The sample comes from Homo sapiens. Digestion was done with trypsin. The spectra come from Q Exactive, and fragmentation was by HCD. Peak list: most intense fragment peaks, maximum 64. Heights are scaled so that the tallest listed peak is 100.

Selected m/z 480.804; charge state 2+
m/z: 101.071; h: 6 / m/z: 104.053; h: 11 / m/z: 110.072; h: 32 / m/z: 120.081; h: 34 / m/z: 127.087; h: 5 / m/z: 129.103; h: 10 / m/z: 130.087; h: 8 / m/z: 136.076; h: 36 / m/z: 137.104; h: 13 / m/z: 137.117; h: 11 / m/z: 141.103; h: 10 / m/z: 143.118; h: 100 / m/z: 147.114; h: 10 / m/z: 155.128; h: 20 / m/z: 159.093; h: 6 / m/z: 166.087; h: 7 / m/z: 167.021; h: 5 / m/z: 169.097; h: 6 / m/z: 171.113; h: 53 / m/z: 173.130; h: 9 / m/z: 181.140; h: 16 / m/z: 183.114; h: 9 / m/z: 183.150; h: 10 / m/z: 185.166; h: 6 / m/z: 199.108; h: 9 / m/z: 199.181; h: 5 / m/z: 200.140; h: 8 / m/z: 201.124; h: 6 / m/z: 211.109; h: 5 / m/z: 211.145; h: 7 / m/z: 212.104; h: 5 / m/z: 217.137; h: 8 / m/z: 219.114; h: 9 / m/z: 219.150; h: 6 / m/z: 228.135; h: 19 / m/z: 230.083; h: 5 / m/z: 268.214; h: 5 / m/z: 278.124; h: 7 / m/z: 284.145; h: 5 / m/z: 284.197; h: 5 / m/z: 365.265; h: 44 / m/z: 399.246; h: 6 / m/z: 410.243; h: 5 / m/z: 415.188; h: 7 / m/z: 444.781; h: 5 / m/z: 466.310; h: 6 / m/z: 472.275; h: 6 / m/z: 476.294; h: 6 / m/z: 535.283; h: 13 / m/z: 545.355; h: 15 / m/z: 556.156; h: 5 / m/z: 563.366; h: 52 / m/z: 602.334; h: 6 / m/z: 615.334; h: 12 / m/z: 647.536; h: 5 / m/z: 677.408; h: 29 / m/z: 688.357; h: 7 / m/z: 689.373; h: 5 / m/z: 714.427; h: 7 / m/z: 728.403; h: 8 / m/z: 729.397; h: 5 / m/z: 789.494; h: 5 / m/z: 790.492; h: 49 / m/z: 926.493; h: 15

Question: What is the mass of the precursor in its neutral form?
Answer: Subtract 1.00728 from the m/z and multiply the result by 2: 959.593 Da.

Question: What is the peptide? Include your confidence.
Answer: AVLNPTPIK[Label:13C(6)15N(2)] (99%)

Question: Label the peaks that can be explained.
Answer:
137.12  y1-H2O
143.12  a2
155.13  y1
171.11  b2
183.15  PI-CO internal
199.11  PT internal
200.14  LN-CO internal
211.15  PI internal
212.10  NP internal
228.14  LN internal
268.21  y2
284.20  b3
365.27  y3
466.31  y4
545.36  y5-H2O
563.37  y5
677.41  y6
790.49  y7

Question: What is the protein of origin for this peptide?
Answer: Rho-related GTP-binding protein RhoG (RHOG, P84095), residues 175 to 183.

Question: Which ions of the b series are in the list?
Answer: b2 and b3.

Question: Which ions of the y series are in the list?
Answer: y1, y2, y3, y4, y5, y6 and y7.